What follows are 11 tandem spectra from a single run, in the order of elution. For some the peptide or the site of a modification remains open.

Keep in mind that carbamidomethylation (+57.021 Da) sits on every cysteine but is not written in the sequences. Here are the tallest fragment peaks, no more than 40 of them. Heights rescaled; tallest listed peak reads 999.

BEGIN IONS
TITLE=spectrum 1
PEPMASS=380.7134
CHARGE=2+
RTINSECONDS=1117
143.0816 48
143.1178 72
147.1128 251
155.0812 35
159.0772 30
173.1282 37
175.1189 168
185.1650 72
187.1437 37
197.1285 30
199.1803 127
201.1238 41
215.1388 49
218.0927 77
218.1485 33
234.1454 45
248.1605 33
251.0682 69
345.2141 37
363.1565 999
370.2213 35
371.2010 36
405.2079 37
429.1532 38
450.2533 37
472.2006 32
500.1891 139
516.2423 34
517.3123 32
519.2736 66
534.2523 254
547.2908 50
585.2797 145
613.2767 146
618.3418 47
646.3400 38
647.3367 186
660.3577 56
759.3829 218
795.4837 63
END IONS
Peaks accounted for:
147.1128 y1
519.2736 y5
143.0816 b2
618.3418 y6
234.1454 y2
Call: AAVDGLSK
Match confidence: 0.80
Alternatives: LIGNESK, probability 0.10

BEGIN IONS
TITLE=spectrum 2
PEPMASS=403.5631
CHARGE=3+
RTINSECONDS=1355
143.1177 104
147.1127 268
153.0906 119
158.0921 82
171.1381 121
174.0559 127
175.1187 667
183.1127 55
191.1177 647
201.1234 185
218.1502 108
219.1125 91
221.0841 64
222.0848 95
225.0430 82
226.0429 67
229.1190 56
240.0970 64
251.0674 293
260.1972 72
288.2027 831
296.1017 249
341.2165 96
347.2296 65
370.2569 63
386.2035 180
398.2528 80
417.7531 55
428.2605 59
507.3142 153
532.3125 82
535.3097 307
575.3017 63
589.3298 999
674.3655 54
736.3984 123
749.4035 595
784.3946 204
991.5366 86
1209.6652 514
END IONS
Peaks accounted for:
191.1177 b3-17^2
749.4035 b6
535.3097 b4
147.1127 y1
201.1234 y2-17
507.3142 a4
218.1502 y2
991.5366 b8
398.2528 b3
575.3017 y5
370.2569 a3
674.3655 y6
Call: RQIHVDIEAK
Match confidence: 0.99
Alternatives: none close
Probable second peptide in the scan: AFGGQSLK (2+), giving b2 219.1125, y2 260.1972, y3 347.2296, y5 532.3125, y6 589.3298, y7 736.3984

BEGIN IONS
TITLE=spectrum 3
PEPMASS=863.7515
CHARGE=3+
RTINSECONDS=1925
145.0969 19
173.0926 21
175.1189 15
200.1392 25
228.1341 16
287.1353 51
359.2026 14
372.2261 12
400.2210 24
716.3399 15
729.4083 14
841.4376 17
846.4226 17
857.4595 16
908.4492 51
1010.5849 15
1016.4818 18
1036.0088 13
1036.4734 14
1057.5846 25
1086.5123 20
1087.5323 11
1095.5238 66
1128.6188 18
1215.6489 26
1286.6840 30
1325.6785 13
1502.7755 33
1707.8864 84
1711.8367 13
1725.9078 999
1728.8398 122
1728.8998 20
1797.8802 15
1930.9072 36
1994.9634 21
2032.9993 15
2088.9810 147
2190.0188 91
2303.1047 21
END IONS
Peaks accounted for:
2088.9810 y20
1728.8398 y16
2190.0188 y21
1095.5238 y21^2
287.1353 b3
908.4492 y17^2
1930.9072 y18
1502.7755 y14
1286.6840 y12
1215.6489 y11
1057.5846 y9
200.1392 int. NL-28
400.2210 b4
2303.1047 y22
173.0926 b2
1086.5123 y21-18^2
145.0969 a2
1128.6188 y10
1016.4818 y19^2
857.4595 y7
228.1341 int. NL
1797.8802 y17-18
175.1189 y1
1036.4734 y20-17^2
359.2026 y3
729.4083 y6
1711.8367 y16-17
372.2261 a4
Call: TANLTGTDSPETDASASLQQNKSPR
Match confidence: 0.99
Alternatives: none close

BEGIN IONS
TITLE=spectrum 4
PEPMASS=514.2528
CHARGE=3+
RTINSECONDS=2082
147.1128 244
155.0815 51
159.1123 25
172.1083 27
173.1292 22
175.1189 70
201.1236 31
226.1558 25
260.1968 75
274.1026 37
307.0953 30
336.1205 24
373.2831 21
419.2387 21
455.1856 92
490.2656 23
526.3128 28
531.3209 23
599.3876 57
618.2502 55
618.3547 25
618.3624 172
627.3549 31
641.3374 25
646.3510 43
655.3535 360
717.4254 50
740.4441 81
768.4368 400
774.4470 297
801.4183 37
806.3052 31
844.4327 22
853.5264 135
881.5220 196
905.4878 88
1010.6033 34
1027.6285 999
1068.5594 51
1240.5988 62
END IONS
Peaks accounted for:
774.4470 y7
147.1128 y1
455.1856 b5-18
905.4878 y8
1240.5988 y11
618.2502 b6-18
1068.5594 y9
717.4254 y6
274.1026 int. TGD
172.1083 a2
618.3547 y5
336.1205 int. GDY
531.3209 y4
Call: QATGDYMGVSLRDK
Match confidence: 0.99
Alternatives: none close
Probable second peptide in the scan: RQGALELIK (2+), giving y2 260.1968, y3 373.2831, b5 526.3128, b6 655.3535, b7 768.4368, b8 881.5220

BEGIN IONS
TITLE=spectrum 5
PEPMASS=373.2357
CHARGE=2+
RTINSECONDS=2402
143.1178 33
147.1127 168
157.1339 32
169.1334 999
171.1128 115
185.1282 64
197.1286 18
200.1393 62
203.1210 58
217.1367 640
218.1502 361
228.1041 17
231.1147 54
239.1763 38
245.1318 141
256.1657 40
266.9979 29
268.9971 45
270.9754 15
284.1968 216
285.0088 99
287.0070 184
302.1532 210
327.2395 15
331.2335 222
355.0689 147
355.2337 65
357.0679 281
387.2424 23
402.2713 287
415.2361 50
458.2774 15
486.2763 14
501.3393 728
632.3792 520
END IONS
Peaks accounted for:
501.3393 y5
217.1367 a2
632.3792 y6
218.1502 y2
402.2713 y4
331.2335 y3
284.1968 int. VAL
302.1532 int. MVA
147.1127 y1
245.1318 b2
171.1128 int. VA
355.2337 int. VALA
185.1282 int. AL
200.1393 y2-18
203.1210 int. MV-28
231.1147 int. MV
415.2361 b4
256.1657 int. ALA
143.1178 int. VA-28
157.1339 int. AL-28
387.2424 a4
Call: LMVALAK
Match confidence: 0.99
Alternatives: none close

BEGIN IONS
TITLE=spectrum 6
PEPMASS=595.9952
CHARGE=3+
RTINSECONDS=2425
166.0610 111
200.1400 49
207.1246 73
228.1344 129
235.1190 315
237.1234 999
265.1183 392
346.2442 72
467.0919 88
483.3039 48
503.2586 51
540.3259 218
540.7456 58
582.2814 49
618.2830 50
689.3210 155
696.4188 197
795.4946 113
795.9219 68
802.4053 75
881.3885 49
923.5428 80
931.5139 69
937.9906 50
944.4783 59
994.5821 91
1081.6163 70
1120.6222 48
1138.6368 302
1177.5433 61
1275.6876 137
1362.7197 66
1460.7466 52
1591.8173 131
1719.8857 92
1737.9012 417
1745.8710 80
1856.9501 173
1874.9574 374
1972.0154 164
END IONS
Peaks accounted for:
228.1344 b2
931.5139 y8
200.1400 a2
Call: LNVAEVTQSEIAQKQK
Match confidence: 0.60
Alternatives: none close

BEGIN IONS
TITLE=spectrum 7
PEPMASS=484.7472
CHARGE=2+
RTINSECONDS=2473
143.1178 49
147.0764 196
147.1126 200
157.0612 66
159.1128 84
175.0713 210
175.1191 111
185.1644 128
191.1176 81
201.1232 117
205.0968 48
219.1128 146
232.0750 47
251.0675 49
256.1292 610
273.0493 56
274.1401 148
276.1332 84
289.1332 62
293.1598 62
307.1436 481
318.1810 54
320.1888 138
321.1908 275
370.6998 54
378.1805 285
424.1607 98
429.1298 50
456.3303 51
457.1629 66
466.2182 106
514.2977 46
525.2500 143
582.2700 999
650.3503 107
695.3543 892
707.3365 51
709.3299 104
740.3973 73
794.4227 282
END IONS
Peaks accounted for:
582.2700 y5
695.3543 y6
256.1292 b3-18
307.1436 y2
378.1805 y3
794.4227 y7
175.0713 b2
147.1126 y1
147.0764 a2
274.1401 b3
219.1128 int. FA
525.2500 y4
276.1332 int. GFA
191.1176 int. FA-28
157.0612 b2-18
289.1332 y2-18
318.1810 int. LGF
205.0968 int. GF
232.0750 int. AC
Call: SSVLGFACK
Match confidence: 0.99
Alternatives: none close

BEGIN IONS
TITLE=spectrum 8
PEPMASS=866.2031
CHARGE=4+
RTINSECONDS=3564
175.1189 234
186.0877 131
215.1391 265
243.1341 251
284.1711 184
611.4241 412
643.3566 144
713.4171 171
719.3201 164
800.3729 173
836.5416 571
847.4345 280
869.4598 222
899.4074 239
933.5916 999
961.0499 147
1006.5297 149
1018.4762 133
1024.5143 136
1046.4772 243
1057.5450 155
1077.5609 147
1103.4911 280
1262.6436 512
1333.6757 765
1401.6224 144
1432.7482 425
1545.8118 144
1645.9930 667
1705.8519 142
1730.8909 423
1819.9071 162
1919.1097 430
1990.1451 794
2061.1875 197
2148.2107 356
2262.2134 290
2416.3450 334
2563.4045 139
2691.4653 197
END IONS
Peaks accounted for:
933.5916 y8
1990.1451 y17
1645.9930 y14
836.5416 y7
1919.1097 y16
611.4241 y5
2148.2107 y19
2416.3450 y22
1103.4911 b11
1046.4772 b10
899.4074 b9
175.1189 y1
2691.4653 y25
2061.1875 y18
1401.6224 b14
2563.4045 y23
Call: VSCISSHGAFGPNSAACLPSRFPKPPQPIILR
Match confidence: 0.90
Alternatives: none close
Probable second peptide in the scan: IESSSSQVAEGQTLDLNCLVAGQAHAQVTWHK (4+), giving b2 243.1341, y2 284.1711, b7 719.3201, y7 869.4598, y8 1006.5297, b10 1018.4762, y9 1077.5609, y11 1262.6436, y12 1333.6757, y13 1432.7482, y16 1819.9071

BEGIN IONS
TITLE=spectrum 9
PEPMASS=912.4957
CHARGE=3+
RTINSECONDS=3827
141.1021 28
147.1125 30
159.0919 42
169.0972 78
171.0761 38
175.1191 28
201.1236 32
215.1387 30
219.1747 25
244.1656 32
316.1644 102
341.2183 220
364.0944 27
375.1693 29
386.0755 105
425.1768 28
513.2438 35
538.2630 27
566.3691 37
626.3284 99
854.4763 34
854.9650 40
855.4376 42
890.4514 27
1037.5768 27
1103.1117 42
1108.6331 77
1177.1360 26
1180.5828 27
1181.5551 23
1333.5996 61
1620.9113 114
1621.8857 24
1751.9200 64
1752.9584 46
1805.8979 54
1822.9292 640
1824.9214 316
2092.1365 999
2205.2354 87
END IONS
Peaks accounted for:
2092.1365 y21
341.2183 y3
1620.9113 y16
316.1644 int. PAF
626.3284 b7-18
2205.2354 y22
169.0972 int. PA
1108.6331 y11
1103.1117 y22^2
513.2438 b6-18
854.4763 y17^2
244.1656 y2
201.1236 int. SL
147.1125 y1
141.1021 int. PA-28
1037.5768 y21-18^2
Call: GGTPAFLPSSLSPQSSLPASRALATPPK
Match confidence: 0.90
Alternatives: none close

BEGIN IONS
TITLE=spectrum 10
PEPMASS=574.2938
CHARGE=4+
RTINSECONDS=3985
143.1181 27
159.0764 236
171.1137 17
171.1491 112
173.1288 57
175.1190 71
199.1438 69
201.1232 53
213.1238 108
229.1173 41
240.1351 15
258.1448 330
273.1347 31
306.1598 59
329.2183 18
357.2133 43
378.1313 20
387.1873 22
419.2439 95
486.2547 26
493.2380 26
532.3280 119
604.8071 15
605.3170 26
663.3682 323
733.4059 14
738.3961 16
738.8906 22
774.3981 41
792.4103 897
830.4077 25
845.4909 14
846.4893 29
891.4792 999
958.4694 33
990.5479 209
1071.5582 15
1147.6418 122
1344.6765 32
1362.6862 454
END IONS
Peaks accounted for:
1362.6862 y13
175.1190 y1
958.4694 y9
1344.6765 y13-18
493.2380 y5
830.4077 y8
738.3961 y14^2
604.8071 y11^2
1071.5582 y10
Call: AGLSLDDFIPGHLQSHIGSSSR
Match confidence: 0.90
Alternatives: none close
Probable second peptide in the scan: SAVVEMLIMR (2+), giving b2 159.0764, b3 258.1448, y2 306.1598, b4 357.2133, y3 419.2439, b5 486.2547, y4 532.3280, y5 663.3682, y6 792.4103, y7 891.4792, y8 990.5479

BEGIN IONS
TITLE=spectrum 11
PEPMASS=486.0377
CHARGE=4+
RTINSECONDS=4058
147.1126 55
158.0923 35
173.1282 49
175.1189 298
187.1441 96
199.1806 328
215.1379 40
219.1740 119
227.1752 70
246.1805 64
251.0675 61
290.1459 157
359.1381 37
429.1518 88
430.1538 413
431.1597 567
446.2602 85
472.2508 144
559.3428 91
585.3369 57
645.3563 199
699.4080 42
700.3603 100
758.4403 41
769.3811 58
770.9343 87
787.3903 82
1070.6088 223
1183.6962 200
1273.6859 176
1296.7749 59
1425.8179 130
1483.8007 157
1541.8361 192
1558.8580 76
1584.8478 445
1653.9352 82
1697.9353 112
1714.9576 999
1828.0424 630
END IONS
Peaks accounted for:
1714.9576 y14
1828.0424 y15
1584.8478 y13-17
199.1806 a2
175.1189 y1
645.3563 y5
1273.6859 y10
1483.8007 y12-17
290.1459 y2
1697.9353 y14-17
187.1441 int. LT-28
227.1752 b2
1296.7749 b11
215.1379 int. LT
158.0923 y1-17
Call: IILTARPFRLDLLEDR
Match confidence: 0.90
Alternatives: none close

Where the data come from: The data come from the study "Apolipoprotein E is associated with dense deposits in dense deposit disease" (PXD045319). Biological source: Homo sapiens. Conditions of this sample: material: laser-microdissected glomeruli (FFPE kidney biopsy); clinical group: C3 glomerulonephritis. The protease used was trypsin.